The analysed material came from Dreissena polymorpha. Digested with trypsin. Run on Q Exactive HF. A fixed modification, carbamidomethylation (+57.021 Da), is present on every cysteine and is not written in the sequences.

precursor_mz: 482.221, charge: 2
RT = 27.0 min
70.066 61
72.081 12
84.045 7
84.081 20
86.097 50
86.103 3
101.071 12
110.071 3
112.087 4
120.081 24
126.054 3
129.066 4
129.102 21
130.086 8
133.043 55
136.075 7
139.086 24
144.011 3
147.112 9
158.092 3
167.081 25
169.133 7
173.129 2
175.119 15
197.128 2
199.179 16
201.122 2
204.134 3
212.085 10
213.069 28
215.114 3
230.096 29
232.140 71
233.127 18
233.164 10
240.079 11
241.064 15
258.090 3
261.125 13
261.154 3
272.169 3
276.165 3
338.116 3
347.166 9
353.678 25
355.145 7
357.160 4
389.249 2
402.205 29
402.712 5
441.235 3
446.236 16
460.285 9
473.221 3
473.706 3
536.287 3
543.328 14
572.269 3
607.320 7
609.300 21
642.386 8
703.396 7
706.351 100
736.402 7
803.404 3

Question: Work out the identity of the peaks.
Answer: imm(P) at 70.066; imm(V) at 72.081; imm(R-17) at 112.087; a1 at 133.043; imm(Y) at 136.075; y1-17 at 158.092; y1 at 175.119; y2-17 at 215.114; a2 at 230.096; y2 at 232.140; internal PY-28 at 233.127; b2-18 at 240.079; b2 at 258.090; internal PY at 261.125; y3 at 347.166; y6^2 at 353.678; b3 at 355.145; y7^2 at 402.205; y4 at 446.236; precursor-18^2 at 473.221; precursor-17^2 at 473.706; internal PPYVD at 572.269; y5 at 609.300; y6 at 706.351; y7 at 803.404

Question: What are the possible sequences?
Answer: CPPYVDGR [very high, 99%]

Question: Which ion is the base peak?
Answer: It is y6 at m/z 706.351: the last 6 residues (PYVDGR), charge 1+.